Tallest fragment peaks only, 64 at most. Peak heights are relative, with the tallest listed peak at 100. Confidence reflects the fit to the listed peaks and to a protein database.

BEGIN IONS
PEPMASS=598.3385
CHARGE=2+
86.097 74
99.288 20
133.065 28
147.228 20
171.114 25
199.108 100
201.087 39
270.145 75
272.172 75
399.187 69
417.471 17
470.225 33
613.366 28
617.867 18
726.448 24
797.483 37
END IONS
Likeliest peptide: (fo)-AVAEALEVIPR (90%)
Modifications: formylation on the N-terminus
Formula: C53H90N14O17
Mass error: +1.3 ppm
Bonds covered: 6 of 10
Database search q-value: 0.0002
Protein match: T-complex protein 1 subunit gamma (SMACR_02519, A0A8S8ZL63)
Location: 439-449
Species: Sordaria macrospora
Measured neutral mass: 1194.662 Da
Order not shown by the fragments: A1-V2, E7-I9, P10-R11
Peak annotations: immonium L/I = 86.10, a2 = 171.11, b2 = 199.11, internal AE = 201.09, b3 = 270.15, y2 = 272.17, b4 = 399.19, b5 = 470.23, y5 = 613.37, y6 = 726.45, y7 = 797.48

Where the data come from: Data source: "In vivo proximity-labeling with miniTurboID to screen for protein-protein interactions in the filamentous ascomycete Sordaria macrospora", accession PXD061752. This one is from Sordaria macrospora. Mycelium grown 3 days in BMM, biotin pulse; lysis, Strep-Tactin affinity capture of biotinylated proteins, SDS-PAGE, in-gel trypsin digestion, C18 StageTips; nanoLC C18 on Q Exactive HF, data-dependent top10 HCD; MaxQuant LFQ. Experimental condition: material: mycelium, biotin affinity-enriched proteins; medium: Biomalt maize medium. Digestion protease: trypsin. Which instrument? Q Exactive HF. Peaks come from MaxQuant's processed lists, in which most multiply charged fragments are given as 1+.